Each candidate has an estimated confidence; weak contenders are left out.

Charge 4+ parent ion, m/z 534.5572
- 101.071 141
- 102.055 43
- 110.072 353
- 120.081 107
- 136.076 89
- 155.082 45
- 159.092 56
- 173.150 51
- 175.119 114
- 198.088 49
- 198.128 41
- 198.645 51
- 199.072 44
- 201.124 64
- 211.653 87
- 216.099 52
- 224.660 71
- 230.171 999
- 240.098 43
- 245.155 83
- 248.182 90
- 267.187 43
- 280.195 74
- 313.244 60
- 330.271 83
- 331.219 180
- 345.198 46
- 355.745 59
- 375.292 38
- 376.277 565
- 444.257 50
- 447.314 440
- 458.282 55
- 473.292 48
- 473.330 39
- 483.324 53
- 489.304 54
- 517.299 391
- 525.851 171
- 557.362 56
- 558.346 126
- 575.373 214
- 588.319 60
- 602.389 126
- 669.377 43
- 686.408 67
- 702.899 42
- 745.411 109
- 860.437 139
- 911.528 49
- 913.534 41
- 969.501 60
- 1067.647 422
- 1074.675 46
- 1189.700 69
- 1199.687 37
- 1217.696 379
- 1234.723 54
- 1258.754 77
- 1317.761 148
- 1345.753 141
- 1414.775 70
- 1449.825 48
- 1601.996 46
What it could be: {"(tmt)-TWLDDK(tmt)QSQQAK(tmt)": "near certain, 99%"}
PTMs: a TMT 6/10/11-plex tag on the N-terminus, a TMT 6/10/11-plex tag on K6 and a TMT 6/10/11-plex tag on K12
Explained intensity: 62%
Bond coverage: 9 of 11
Neutral mass: 2134.200 Da
Residues the ladder does not order: L3-D4, S8-Q9
Peak assignments: {"Imm-Q": 101.071, "Imm-W": 159.092, "QS-H2O internal": 198.088, "QS internal": 216.099, "cleaved tag": 230.171, "b1": 331.219, "y1": 376.277, "y2": 447.314, "DK(tmt) internal": 473.292, "a2": 489.304, "b2": 517.299, "y3-H2O": 557.362, "y3-NH3": 558.346, "y3": 575.373, "DDK(tmt) internal": 588.319, "a3": 602.389, "y4-NH3": 686.408, "b4": 745.411, "b5": 860.437, "a6": 1189.700, "b6-H2O": 1199.687, "b6": 1217.696, "y7-NH3": 1258.754, "a7": 1317.761, "b7": 1345.753, "b8-H2O": 1414.775}

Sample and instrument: In terms of species, the sample is from Homo sapiens. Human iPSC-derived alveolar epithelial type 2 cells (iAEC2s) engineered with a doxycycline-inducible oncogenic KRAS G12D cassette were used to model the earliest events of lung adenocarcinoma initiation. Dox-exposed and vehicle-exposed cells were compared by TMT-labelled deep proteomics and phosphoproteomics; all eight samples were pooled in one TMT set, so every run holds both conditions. Sample details: strain: iPSC line with NKX2-1 GFP and SFTPC tdTomato reporters; material: iPSC-derived alveolar epithelial type 2 cells; genotype: doxycycline-inducible KRAS G12D in AAVS1; extract: whole proteome; tmt mix: doxycycline vs vehicle. The protease used was trypsin. Acquisition was done on Q Exactive HF-X. Fragment m/z values are singly charged equivalents where a charge could be assigned, and as recorded otherwise.